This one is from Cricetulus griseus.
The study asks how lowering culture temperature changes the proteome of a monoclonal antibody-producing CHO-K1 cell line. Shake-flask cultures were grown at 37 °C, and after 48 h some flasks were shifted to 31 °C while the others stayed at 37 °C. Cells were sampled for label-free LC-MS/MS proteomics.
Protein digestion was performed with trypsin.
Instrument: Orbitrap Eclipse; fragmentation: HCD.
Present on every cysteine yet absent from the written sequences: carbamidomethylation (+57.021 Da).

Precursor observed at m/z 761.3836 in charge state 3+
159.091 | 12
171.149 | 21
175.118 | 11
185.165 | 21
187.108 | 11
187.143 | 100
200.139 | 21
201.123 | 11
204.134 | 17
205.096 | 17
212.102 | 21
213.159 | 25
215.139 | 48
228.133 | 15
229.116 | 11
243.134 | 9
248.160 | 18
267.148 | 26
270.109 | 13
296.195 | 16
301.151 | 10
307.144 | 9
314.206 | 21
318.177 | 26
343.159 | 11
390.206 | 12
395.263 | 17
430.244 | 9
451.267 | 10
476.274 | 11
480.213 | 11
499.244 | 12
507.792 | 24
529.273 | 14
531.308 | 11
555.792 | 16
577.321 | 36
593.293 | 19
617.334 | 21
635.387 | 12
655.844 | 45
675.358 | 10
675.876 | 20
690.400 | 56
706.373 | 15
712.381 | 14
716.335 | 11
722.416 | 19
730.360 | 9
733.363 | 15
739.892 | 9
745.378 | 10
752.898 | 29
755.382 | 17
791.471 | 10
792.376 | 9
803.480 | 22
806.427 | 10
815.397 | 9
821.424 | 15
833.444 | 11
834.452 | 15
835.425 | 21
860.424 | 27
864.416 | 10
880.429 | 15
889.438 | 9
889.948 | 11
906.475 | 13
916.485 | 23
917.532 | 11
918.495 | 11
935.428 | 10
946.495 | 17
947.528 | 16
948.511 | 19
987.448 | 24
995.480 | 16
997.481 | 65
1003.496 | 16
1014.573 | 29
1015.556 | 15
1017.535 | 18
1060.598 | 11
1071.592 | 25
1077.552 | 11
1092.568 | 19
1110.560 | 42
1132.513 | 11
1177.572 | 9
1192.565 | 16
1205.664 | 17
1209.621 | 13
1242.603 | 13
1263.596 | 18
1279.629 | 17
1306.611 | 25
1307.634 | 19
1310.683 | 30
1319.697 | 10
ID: KFDLGQDVVDFTGHSLALYR selected as M+1
Chance of being right: 0.50
Not ruled out: KFDLGQ(+0.98)DVVDFTGHSLALYR (confidence 0.15)
Either deamidation, or the instrument picked a heavier isotope.
Neutral mass: 2281.129 Da (M+1 peak)
Marked peaks (top candidate): 175.118 (y1), 451.267 (y3), 635.387 (y5), 722.416 (y6), 430.244 (y7++), 916.485 (y8), 1017.535 (y9), 1279.629 (y11), 889.438 (y16++), 1003.496 (y18++), 880.429 (b16++), 815.397 (b15-NH3++), 755.382 (p-NH3+++)